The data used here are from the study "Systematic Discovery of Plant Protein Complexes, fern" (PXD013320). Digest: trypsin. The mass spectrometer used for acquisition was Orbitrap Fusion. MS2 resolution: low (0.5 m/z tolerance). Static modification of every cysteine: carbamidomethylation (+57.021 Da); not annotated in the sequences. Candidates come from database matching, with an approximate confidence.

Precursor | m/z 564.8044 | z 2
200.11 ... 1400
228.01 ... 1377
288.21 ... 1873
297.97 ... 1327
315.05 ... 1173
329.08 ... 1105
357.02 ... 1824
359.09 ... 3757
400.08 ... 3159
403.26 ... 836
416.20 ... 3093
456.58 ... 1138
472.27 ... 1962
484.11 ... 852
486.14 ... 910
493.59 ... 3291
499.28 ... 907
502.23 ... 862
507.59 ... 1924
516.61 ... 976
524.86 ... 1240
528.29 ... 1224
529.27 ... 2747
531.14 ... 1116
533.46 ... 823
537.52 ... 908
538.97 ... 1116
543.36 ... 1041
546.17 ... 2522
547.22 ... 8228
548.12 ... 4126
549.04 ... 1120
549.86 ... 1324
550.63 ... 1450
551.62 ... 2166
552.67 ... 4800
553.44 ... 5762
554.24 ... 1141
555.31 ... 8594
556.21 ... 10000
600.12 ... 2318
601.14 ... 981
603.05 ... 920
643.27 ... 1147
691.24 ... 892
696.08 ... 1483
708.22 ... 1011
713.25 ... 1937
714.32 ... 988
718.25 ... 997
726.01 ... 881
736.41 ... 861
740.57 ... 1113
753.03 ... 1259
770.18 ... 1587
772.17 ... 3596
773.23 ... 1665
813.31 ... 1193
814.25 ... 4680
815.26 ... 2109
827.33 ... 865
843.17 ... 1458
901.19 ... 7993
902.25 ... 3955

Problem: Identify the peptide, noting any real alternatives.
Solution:
#1 NLEENLGALR: 0.99

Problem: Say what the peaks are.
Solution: 288.21 y2 | 359.09 y3 | 416.20 y4 | 529.27 y5 | 643.27 y6 | 772.17 y7 | 901.19 y8 | 228.01 b2 | 357.02 b3 | 486.14 b4 | 600.12 b5 | 713.25 b6 | 770.18 b7 | 200.11 a2 | 329.08 a3 | 555.31 prec-18^2 | 601.14 b5 iso1 | 714.32 b6 iso1 | 773.23 y7 iso1 | 902.25 y8 iso1